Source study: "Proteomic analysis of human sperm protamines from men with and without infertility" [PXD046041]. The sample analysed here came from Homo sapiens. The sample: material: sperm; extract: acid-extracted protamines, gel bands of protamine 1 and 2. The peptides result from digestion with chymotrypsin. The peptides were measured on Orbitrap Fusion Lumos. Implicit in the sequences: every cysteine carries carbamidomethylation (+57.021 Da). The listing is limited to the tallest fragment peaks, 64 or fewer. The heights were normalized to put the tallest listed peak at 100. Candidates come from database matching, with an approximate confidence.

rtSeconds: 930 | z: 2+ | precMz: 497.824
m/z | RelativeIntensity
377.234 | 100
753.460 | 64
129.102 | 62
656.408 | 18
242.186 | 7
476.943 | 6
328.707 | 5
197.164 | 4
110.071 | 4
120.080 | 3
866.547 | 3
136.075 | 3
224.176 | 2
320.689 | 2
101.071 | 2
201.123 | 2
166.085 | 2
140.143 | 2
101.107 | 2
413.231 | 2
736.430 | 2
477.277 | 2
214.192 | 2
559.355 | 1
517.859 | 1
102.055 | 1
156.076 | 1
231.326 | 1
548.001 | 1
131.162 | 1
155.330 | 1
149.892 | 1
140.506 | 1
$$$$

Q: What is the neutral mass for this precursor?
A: Neutral mass: 993.633 Da; formula: (m/z − 1.00728) × 2.

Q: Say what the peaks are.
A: 559.355 is y5; 656.408 is y6; 328.707 is y6++; 753.460 is y7; 377.234 is y7++; 866.547 is y8; 242.186 is b2; 736.430 is y7-NH3; 224.176 is b2-H2O; 101.107 is a1; 214.192 is a2; 201.123 is int VT

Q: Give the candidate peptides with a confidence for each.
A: KIPPARVTL
Confidence in the match: 99%

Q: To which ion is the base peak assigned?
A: m/z 377.234, ion y7++, the last 7 residues (PPARVTL), charge 2+.

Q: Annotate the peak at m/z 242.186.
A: For m/z 242.186, the assignment is b2: the first 2 residues (KI), charge 1+.

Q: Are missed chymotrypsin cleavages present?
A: No site was missed.

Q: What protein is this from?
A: Protein Flattop (CFAP126, Q5VTH2), residues 73 to 81.